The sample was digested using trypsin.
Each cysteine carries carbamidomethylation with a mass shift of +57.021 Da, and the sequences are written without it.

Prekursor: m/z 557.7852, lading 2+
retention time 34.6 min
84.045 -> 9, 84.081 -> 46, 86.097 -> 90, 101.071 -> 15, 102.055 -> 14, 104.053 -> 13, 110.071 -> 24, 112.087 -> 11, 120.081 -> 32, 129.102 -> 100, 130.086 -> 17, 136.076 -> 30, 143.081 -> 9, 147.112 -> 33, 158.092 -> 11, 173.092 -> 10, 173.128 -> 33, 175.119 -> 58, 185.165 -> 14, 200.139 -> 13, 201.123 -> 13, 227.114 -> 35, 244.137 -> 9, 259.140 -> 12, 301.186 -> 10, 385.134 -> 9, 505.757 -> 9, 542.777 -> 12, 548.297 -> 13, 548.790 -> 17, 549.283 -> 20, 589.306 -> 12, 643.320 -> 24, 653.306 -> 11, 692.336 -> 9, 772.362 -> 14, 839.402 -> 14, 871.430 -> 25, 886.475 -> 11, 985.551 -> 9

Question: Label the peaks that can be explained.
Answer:
m/z 175.119: y1 +R
m/z 643.320: y5
m/z 772.362: y6 +E
m/z 871.430: y7 +V
m/z 244.137: b2 +SR
m/z 692.336: b6
m/z 839.402: b7 +F
m/z 158.092: y1-NH3
m/z 259.140: y2-NH3
m/z 505.757: y8-NH3^2
m/z 227.114: b2-NH3
m/z 84.045: immonium E-H2O
m/z 102.055: immonium E
m/z 112.087: immonium R-NH3
m/z 120.081: immonium F
m/z 136.076: immonium Y

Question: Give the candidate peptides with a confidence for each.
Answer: SRVEGYFTR (confidence 0.99)

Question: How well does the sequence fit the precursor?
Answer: The calculated m/z comes out at 557.7856, for an error of -0.8 ppm.

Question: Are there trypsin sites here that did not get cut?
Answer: 1 altogether: after R2.

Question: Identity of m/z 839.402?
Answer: The identity of the m/z 839.402 peak is b7: the first 7 residues (SRVEGYF), charge 1+.